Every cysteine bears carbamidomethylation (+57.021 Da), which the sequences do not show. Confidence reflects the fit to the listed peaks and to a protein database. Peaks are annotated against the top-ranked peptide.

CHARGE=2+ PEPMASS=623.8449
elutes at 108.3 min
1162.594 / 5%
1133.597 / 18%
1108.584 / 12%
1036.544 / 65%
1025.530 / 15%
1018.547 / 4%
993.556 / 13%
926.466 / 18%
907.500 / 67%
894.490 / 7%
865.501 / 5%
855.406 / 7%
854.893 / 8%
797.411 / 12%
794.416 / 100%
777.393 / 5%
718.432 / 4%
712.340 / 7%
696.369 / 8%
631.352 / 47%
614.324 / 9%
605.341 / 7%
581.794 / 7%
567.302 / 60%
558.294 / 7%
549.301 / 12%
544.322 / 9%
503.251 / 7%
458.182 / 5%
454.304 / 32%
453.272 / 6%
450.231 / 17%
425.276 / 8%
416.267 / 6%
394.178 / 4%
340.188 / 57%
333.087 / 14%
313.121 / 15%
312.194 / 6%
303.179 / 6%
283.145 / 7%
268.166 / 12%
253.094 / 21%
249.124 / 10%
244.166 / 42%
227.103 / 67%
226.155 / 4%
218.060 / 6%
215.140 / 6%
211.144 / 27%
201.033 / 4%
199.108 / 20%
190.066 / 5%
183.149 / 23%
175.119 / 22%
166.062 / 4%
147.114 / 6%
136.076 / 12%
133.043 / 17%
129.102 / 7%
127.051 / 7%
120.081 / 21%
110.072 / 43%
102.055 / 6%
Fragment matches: 102.055: imm(E); 136.076: imm(Y); 175.119: y1; 183.149: a2; 199.108: internal PE-CO; 211.144: b2; 227.103: internal PE; 303.179: y2; 312.194: a3; 340.188: b3; 416.267: y3; 425.276: a4; 453.272: b4; 503.251: internal PEIY; 544.322: y4; 558.294: y9-H2O 2+; 567.302: y9 2+; 614.324: y5-NH3; 631.352: y5; 777.393: y6-NH3; 794.416: y6; 907.500: y7; 1036.544: y8; 1133.597: y9
Matches:
1. LPEIYSQLQR [confident]
Modified residues: none
Error: +2.8 ppm
Share of listed intensity explained: 59%
Backbone bonds with an ion: 9 of 9
Organism: Gallus gallus
Order taken from the database: none
Likely co-fragmented peptide: CGDLCTHVETFVSSTR (3+, m/z 623.61): 218.060: b2; 333.087: b3; 450.231: y4; 549.301: y5; 696.369: y6; 797.411: y7; 926.466: y8; 1025.530: y9; 1162.594: y10

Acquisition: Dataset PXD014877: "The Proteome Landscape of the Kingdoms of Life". The sample: organism: Gallus gallus; fraction: high-pH fraction 7. The protein sample was treated with trypsin for digestion. Mass spectrometer: Q Exactive. Fragmentation method: HCD.